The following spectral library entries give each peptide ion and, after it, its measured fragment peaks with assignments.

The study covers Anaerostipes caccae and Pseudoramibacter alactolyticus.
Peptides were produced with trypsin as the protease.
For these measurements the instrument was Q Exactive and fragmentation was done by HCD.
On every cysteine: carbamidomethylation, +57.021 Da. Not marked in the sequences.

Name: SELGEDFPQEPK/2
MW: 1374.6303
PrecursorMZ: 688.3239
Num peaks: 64
102.06 10 imm. E
110.07 12
120.08 15 imm. F
126.06 6
129.10 18 y1-H2O
130.09 5 y1-NH3
136.08 7
143.08 4
143.12 28 internal LG-CO
147.11 8 y1
154.05 10
171.08 19
171.11 23 internal LG
175.12 10
177.10 6
183.15 7
187.07 7 internal GE
187.15 7
189.09 54 a2
189.10 6
197.13 5
198.13 4 internal PQ-CO
199.18 5
213.16 4
215.14 7
217.08 100 b2
226.12 18 internal PQ
226.16 4 y2-H2O
244.17 39 y2
289.16 8
299.17 7
300.16 10 internal ELG
301.19 7
302.10 8 internal GED
330.17 9 b3
355.16 31 internal PQE
355.20 11 y3-H2O
373.21 7 y3
401.21 4
415.19 8 internal LGED
467.30 4
502.24 5
516.24 4 b5
562.25 5
571.29 4
580.29 4 y10++
598.32 62 y5
669.32 6
672.35 5
711.32 7
711.82 9
745.39 35 y6
777.89 4
803.32 7
818.38 7
841.40 4
860.42 28 y7
861.41 8
908.36 5
989.46 14 y8
1028.50 5
1046.48 73 y9
1050.26 5
1159.57 25 y10
Certainty: 0.99

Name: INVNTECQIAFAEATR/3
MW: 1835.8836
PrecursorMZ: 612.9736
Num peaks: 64
129.10 16
133.04 10 imm. C(cam)
136.08 10
143.12 6
147.11 10
155.08 5 internal AT-H2O
159.09 8
167.08 15
169.10 9
171.11 6
173.09 8 internal AT
175.12 12 y1
178.06 5
184.11 10
186.12 6
191.12 8 internal AF-CO
197.13 5
200.14 5 a2
201.12 5
204.13 6
214.10 9
216.10 6 internal NT
219.11 5 internal AF
228.13 24 b2
232.11 5
233.13 7
259.14 5 y2-NH3
289.10 10 internal CQ
327.20 6 b3
347.20 15 y3
363.18 4
403.20 5
443.23 6
462.24 5
476.25 29 y4
482.76 10
524.28 5 b5-H2O
542.29 5 b5
547.28 47 y5
593.33 5
639.34 7
654.31 9 b6-NH3
671.33 17 b6
672.35 8
694.35 77 y6
697.36 10
724.36 6
765.39 100 y7
789.35 5
794.43 5
795.43 16
844.88 5
852.41 6
868.45 6
878.48 26 y8
879.46 8
925.38 6
942.41 10 b8-NH3
959.43 15 b8
963.52 19
964.52 25
965.51 21
1006.54 8 y9
1007.53 11
Certainty: 0.90

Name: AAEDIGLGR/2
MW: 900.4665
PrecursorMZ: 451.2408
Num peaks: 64
69.07 2
70.07 6
72.08 5
74.06 6
84.04 11 imm. E-H2O
84.08 4
86.10 61 imm. L/I
86.10 4
101.07 5
102.06 32 imm. E
110.07 3
112.09 5 imm. R-NH3
115.09 99 a2
116.07 2
120.08 3
129.10 3
136.08 4
143.08 92 b2
155.08 5
158.09 6 y1-NH3
171.11 2 internal IG
173.09 12 internal AE-CO
175.12 14 y1
183.15 3
185.13 2
199.07 2
199.18 4
201.09 13 internal AE
201.12 7
211.14 3
215.11 9 y2-NH3
217.08 3 internal ED-CO
227.07 7 internal ED-H2O
228.13 2 internal GLG
232.14 26 y2
244.13 2 a3
245.08 19 internal ED
272.12 9 b3
286.14 4 internal DIG
312.15 5
316.11 11 internal AED
328.20 3 y3-NH3
340.15 3
345.22 10 y3
347.20 2
367.21 3
369.14 3 b4-H2O
385.22 3 y4-NH3
387.15 15 b4
397.17 5
401.20 2
402.25 100 y4
454.23 3
455.21 3
472.23 5
498.30 3 y5-NH3
515.33 54 y5
613.34 2 y6-NH3
630.36 63 y6
738.85 2
741.39 11 y7-H2O
759.26 3
759.40 49 y7
830.43 8 y8
Certainty: 0.99